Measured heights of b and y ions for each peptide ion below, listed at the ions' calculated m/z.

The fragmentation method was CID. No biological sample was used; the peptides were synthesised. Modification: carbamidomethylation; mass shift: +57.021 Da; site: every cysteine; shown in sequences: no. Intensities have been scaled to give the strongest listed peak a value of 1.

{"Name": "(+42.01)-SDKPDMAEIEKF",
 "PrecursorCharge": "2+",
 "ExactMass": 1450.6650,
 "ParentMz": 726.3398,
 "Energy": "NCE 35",
 "peakList": [[294.181, 0.110, "y2"], [373.172, 0.030, "b3"], [423.224, 0.070, "y3"], [470.225, 0.010, "b4"], [536.308, 0.110, "y4"], [540.258, 0.020, "y9^2+"], [579.753, 0.010, "b10^2+"], [585.251, 0.150, "b5"], [604.305, 0.260, "y10^2+"], [643.800, 0.020, "b11^2+"], [661.818, 0.060, "y11^2+"], [665.350, 0.060, "y5"], [716.292, 0.030, "b6"], [736.388, 0.050, "y6"], [787.329, 0.100, "b7"], [867.428, 0.190, "y7"], [916.372, 0.200, "b8"], [982.455, 0.040, "y8"], [1029.456, 0.230, "b9"], [1079.508, 1.000, "y9"], [1158.498, 0.370, "b10"], [1286.593, 0.060, "b11"]]}

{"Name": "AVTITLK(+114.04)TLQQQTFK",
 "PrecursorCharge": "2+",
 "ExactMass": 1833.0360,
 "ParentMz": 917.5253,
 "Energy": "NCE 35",
 "peakList": [[272.160, 0.020, "b3"], [294.181, 0.080, "y2"], [385.245, 0.020, "b4"], [395.229, 0.180, "y3"], [421.261, 0.030, "b7^2+"], [471.785, 0.020, "b8^2+"], [486.292, 0.060, "b5"], [497.272, 0.020, "y8^2+"], [523.287, 0.170, "y4"], [528.327, 0.030, "b9^2+"], [592.356, 0.040, "b10^2+"], [599.376, 0.120, "b6"], [618.341, 0.100, "y9^2+"], [651.346, 0.460, "y5"], [656.385, 0.080, "b11^2+"], [674.883, 0.130, "y10^2+"], [720.414, 0.010, "b12^2+"], [725.407, 0.330, "y11^2+"], [770.938, 0.170, "b13^2+"], [779.405, 0.770, "y6"], [781.949, 0.520, "y12^2+"], [832.473, 0.350, "y13^2+"], [841.514, 0.360, "b7"], [844.473, 0.170, "b14^2+"], [882.007, 0.350, "y14^2+"], [892.489, 0.590, "y7"], [942.562, 0.170, "b8"], [993.536, 1.000, "y8"], [1055.646, 0.320, "b9"], [1183.704, 0.240, "b10"], [1235.674, 0.680, "y9"], [1311.763, 0.190, "b11"], [1348.758, 0.300, "y10"], [1439.822, 0.180, "b12"], [1449.806, 0.410, "y11"], [1540.869, 0.080, "b13"], [1562.890, 0.040, "y12"], [1687.938, 0.110, "b14"]]}

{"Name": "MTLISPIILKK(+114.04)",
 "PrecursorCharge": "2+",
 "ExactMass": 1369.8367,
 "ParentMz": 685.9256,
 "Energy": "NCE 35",
 "peakList": [[233.095, 0.030, "b2"], [261.156, 0.080, "y1"], [346.180, 0.140, "b3"], [389.251, 0.220, "y2"], [413.281, 0.040, "y6^2+"], [456.797, 0.070, "y7^2+"], [459.264, 0.140, "b4"], [502.335, 0.160, "y3"], [513.340, 0.040, "y8^2+"], [546.296, 0.160, "b5"], [555.851, 0.010, "b10^2+"], [569.882, 0.200, "y9^2+"], [615.419, 0.110, "y4"], [620.405, 0.080, "y10^2+"], [643.348, 0.040, "b6"], [728.503, 0.040, "y5"], [756.432, 0.040, "b7"], [825.556, 0.870, "y6"], [869.516, 0.070, "b8"], [912.588, 1.000, "y7"], [982.601, 0.100, "b9"], [1025.672, 0.220, "y8"], [1110.696, 0.070, "b10"], [1138.756, 0.050, "y9"], [1239.803, 0.010, "y10"]]}

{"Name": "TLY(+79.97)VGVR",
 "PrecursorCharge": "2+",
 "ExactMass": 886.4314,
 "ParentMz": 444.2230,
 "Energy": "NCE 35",
 "peakList": [[175.119, 0.030, "y1"], [215.139, 0.190, "b2"], [215.642, 0.090, "y4^2+"], [274.187, 0.020, "y2"], [331.209, 0.110, "y3"], [393.699, 0.060, "y6^2+"], [430.277, 0.190, "y4"], [458.169, 0.100, "b3"], [557.237, 0.090, "b4"], [673.307, 1.000, "y5"], [713.327, 0.020, "b6"], [786.391, 0.010, "y6"]]}

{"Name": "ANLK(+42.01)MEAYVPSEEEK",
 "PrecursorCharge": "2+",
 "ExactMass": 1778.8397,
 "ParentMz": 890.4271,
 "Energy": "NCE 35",
 "peakList": [[299.171, 0.010, "b3"], [469.277, 0.040, "b4"], [600.317, 0.050, "b5"], [621.273, 0.020, "y5"], [718.325, 1.000, "y6"], [729.360, 0.050, "b6"], [741.345, 0.040, "y12^2+"], [797.887, 0.040, "y13^2+"], [800.397, 0.080, "b7"], [817.394, 0.300, "y7"], [963.460, 0.160, "b8"], [980.457, 0.180, "y8"], [1051.494, 0.110, "y9"], [1062.529, 0.520, "b9"], [1180.537, 0.150, "y10"], [1311.577, 0.140, "y11"], [1375.656, 0.010, "b12"], [1481.683, 0.020, "y12"], [1633.741, 0.010, "b14"]]}

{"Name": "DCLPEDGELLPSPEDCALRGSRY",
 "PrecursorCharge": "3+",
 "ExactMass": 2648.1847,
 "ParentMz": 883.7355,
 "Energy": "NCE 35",
 "peakList": [[276.065, 0.010, "b2"], [389.149, 0.030, "b3"], [662.309, 0.020, "y11^2+"], [705.825, 0.010, "y12^2+"], [730.271, 0.010, "b6"], [754.352, 0.710, "y13^2+"], [810.894, 0.130, "y14^2+"], [822.458, 0.020, "y7"], [867.436, 0.070, "y15^2+"], [916.335, 0.020, "b8"], [960.468, 0.090, "y17^2+"], [1017.981, 0.040, "y18^2+"], [1029.419, 0.030, "b9"], [1082.502, 0.020, "y19^2+"], [1131.029, 1.000, "y20^2+"], [1142.503, 0.090, "b10"], [1187.571, 0.110, "y21^2+"]]}

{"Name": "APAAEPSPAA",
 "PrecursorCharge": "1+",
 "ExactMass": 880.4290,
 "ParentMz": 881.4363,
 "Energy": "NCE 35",
 "peakList": [[258.145, 0.160, "y3"], [311.171, 0.030, "b4"], [345.177, 0.060, "y4"], [440.214, 0.360, "b5"], [442.230, 1.000, "y5"], [537.267, 0.050, "b6"], [571.272, 0.060, "y6"], [624.299, 0.480, "b7"], [642.309, 0.080, "y7"], [713.346, 0.020, "y8"], [721.352, 0.040, "b8"], [792.389, 0.480, "b9"], [810.399, 0.040, "y9"]]}

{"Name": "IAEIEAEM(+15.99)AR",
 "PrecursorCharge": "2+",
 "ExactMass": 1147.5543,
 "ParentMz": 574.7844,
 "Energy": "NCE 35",
 "peakList": [[175.119, 0.050, "y1"], [185.128, 0.160, "b2"], [246.156, 0.110, "y2"], [314.171, 0.400, "b3"], [361.661, 0.020, "y6^2+"], [393.191, 0.180, "y3"], [418.203, 0.020, "y7^2+"], [427.255, 0.250, "b4"], [482.724, 0.200, "y8^2+"], [518.242, 0.050, "y9^2+"], [522.234, 0.400, "y4"], [556.298, 0.310, "b5"], [593.271, 0.650, "y5"], [627.335, 0.180, "b6"], [722.314, 1.000, "y6"], [756.377, 0.070, "b7"], [835.398, 0.470, "y7"], [903.413, 0.080, "b8"], [964.440, 0.360, "y8"], [974.450, 0.110, "b9"], [1035.478, 0.070, "y9"]]}

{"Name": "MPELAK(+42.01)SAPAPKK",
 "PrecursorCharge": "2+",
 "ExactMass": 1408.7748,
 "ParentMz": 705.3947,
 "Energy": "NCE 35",
 "peakList": [[229.101, 0.030, "b2"], [275.208, 0.020, "y2"], [358.143, 0.300, "b3"], [372.261, 0.460, "y3"], [435.723, 0.020, "b8^2+"], [443.298, 0.170, "y4"], [470.285, 0.030, "y9^2+"], [471.227, 0.120, "b4"], [484.250, 0.190, "b9^2+"], [519.768, 0.020, "b10^2+"], [526.827, 0.060, "y10^2+"], [540.350, 0.710, "y5"], [542.264, 0.180, "b5"], [591.348, 0.310, "y11^2+"], [611.388, 0.450, "y6"], [632.342, 0.060, "b12^2+"], [639.874, 1.000, "y12^2+"], [698.420, 0.710, "y7"], [712.370, 0.070, "b6"], [799.402, 0.100, "b7"], [868.525, 0.390, "y8"], [870.439, 0.350, "b8"], [939.562, 0.660, "y9"], [967.492, 0.030, "b9"], [1038.529, 0.400, "b10"], [1052.646, 0.470, "y10"], [1135.582, 0.060, "b11"], [1181.689, 0.210, "y11"], [1263.677, 0.290, "b12"], [1278.742, 0.060, "y12"]]}